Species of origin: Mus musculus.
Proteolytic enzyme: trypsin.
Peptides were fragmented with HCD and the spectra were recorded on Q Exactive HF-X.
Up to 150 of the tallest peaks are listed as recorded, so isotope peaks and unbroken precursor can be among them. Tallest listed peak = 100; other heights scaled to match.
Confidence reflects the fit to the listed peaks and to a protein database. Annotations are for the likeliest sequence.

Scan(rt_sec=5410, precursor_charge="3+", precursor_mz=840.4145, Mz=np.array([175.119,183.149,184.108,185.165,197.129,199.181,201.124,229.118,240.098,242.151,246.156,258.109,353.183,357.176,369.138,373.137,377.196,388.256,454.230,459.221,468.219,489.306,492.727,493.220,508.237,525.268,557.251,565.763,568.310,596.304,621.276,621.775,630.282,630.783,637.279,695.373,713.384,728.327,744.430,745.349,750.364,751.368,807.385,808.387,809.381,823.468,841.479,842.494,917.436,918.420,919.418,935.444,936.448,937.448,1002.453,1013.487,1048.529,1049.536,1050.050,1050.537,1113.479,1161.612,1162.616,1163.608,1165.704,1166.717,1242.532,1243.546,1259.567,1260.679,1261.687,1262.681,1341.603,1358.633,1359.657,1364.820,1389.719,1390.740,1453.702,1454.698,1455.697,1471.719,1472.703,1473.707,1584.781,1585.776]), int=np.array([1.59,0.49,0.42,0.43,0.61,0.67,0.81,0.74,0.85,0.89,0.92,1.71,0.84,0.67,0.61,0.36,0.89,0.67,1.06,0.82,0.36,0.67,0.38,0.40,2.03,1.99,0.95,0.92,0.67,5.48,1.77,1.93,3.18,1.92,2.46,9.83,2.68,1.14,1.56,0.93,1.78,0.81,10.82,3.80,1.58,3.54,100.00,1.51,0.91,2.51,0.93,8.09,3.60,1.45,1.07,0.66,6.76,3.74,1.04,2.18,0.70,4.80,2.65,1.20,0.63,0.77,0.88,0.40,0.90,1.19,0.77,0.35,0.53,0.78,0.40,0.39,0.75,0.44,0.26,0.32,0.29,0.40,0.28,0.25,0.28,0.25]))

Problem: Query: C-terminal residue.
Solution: R, that is, arginine.

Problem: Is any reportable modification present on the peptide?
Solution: Negative.

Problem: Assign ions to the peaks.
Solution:
y1 +R: 175.119
y2 +A: 246.156
y3 +M: 377.196
y4 +M: 508.237
y5 +E: 637.279
y6 +L: 750.364
y7 +G: 807.385
y8 +Q: 935.444
y8++: 468.219
y9 +L: 1048.529
y10 +L: 1161.612
y11 +V: 1260.679
y12 +E: 1389.719
y12++: 695.373
b6: 745.349
b8 +QE: 1002.453
b9++ +Q: 565.763
b10 +E: 1259.567
b10++: 630.282
b11 +V: 1358.633
b12 +L: 1471.719
b13 +L: 1584.781
y8-H2O: 917.436
y8-NH3: 918.420
y8-H2O++: 459.221
b6-NH3: 728.327
b8-H2O++: 492.727
b8-NH3++: 493.220
b9-NH3: 1113.479
b9-NH3++: 557.251
b10-NH3: 1242.532
b10-H2O++: 621.276
b10-NH3++: 621.775
b11-NH3: 1341.603
b12-H2O: 1453.702
b12-NH3: 1454.698
int. LD-CO: 201.124
int. LD: 229.118
int. QE-H2O: 240.098
int. LQ: 242.151
int. QE: 258.109
int. LDQ: 357.176
int. DQE: 373.137
b10++ isotope: 630.783
y6 isotope: 751.368
y7 isotope: 808.387
y8-NH3 isotope: 919.418
y8 isotope: 936.448
y8 2nd isotope: 937.448
y9 isotope: 1049.536
y9 2nd isotope: 1050.537
y10 isotope: 1162.616
b10-NH3 isotope: 1243.546
y11 isotope: 1261.687
y11 2nd isotope: 1262.681
b12-NH3 isotope: 1455.697
b13 isotope: 1585.776

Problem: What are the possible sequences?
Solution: QMKELDQEQEVLLQGLEMMAR
Reliability: almost certain

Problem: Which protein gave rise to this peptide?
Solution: Suppressor APC domain-containing protein 2 (Sapcd2, Q9D818), residues 230 to 250.

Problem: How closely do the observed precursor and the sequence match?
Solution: Computed m/z 840.4149, giving -0.5 ppm error.